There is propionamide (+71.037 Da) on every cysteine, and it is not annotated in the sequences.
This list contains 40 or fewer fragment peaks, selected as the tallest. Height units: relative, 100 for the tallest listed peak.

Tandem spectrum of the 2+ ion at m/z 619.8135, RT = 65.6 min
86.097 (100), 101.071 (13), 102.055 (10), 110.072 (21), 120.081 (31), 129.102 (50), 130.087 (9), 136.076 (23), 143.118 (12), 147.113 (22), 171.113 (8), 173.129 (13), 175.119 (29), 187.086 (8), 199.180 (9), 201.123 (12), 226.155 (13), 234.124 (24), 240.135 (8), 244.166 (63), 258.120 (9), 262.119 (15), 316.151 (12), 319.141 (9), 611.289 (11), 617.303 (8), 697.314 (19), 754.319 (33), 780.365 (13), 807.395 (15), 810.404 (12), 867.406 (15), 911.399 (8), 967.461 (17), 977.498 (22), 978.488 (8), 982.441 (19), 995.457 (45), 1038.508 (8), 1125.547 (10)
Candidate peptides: {"NFGIGQDIQPK with a sodium ion in place of a proton (+21.982 Da) (unlocalised)": 0.90}
Precursor neutral mass: 1237.612 Da
Assignments: 86.097 [imm. L/I]; 101.071 [imm. Q]; 120.081 [imm. F]; 129.102 [y1-H2O]; 130.087 [y1-NH3]; 143.118 [int(GI-CO)]; 147.113 [y1]; 171.113 [int(GI)]; 226.155 [y2-H2O]; 234.124 [a2]; 244.166 [y2]; 262.119 [b2]; 319.141 [b3]; 611.289 [prec-NH3^2+]; 617.303 [b6]; 754.319 [b7]; 807.395 [y7]; 867.406 [b8]; 967.461 [a9]; 977.498 [y9]; 995.457 [b9]

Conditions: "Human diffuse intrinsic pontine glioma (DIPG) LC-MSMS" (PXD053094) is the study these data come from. organism=Homo sapiens. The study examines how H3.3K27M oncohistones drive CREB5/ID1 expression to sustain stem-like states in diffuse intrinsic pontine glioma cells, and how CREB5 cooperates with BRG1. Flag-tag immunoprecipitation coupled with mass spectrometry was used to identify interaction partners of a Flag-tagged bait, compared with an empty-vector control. Enzyme: trypsin. Instrument: Q Exactive HF (fragmentation by HCD).